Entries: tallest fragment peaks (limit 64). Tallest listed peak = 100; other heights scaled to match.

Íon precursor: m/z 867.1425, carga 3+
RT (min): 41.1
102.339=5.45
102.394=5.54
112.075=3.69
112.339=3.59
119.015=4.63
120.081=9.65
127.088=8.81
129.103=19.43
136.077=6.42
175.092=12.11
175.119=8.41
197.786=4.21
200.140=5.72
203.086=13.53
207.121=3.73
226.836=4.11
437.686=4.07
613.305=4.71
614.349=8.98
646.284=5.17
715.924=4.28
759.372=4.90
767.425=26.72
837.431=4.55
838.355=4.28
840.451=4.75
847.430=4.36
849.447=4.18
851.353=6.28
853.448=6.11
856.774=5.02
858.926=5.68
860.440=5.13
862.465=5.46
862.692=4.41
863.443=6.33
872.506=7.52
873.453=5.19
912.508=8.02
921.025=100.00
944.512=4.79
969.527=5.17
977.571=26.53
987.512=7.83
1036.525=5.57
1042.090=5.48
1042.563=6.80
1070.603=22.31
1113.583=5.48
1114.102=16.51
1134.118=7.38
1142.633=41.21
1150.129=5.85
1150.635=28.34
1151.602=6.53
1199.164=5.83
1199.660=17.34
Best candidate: AMLGSGELPPSEFSRAEVLQILVR
Est. probability: 0.90
PTMs: none
Formula: C115H191N31O35S
Theoretical neutral mass: 2598.3840 Da
Mass error: +8.3 ppm
Explained intensity: 51%
Backbone bonds with an ion: 10 of 23
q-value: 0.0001
From protein: Sulfate adenylyltransferase (sat, A0A8S0WL52)
Protein positions: 361-384
Organism: Acididesulfobacillus acetoxydans
Order not fixed by the main ion series: A1-M2, P10-E12, F13-V23
Peaks accounted for:
| m/z | ion |
|---|---|
| 175.119 | y1 |
| 715.924 | y12²⁺ |
| 872.506 | y15²⁺ |
| 921.025 | y16²⁺ |
| 977.571 | y17²⁺ |
| 1042.090 | y18²⁺ |
| 1070.603 | y19²⁺ |
| 1114.102 | y20²⁺ |
| 1142.633 | y21²⁺ |
| 1199.164 | y22²⁺ |
| 203.086 | b2 |
| 646.284 | b7 |
| 759.372 | b8 |
| 912.508 | y16-NH3²⁺ |
| 1134.118 | y21-NH3²⁺ |
| 175.092 | a2 |
| 120.081 | immonium F |

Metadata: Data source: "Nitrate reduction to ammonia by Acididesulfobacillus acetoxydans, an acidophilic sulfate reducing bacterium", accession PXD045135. Sample origin: Acididesulfobacillus acetoxydans. Recorded for this sample: strain: DSM 29876; material: cells; medium: anoxic basal medium with glycerol and yeast extract; time: mid-exponential phase; treatment: sulfate as electron acceptor (20 mM sulfate). Digested with trypsin. Note that the data were acquired on Orbitrap Exploris 480 with HCD fragmentation.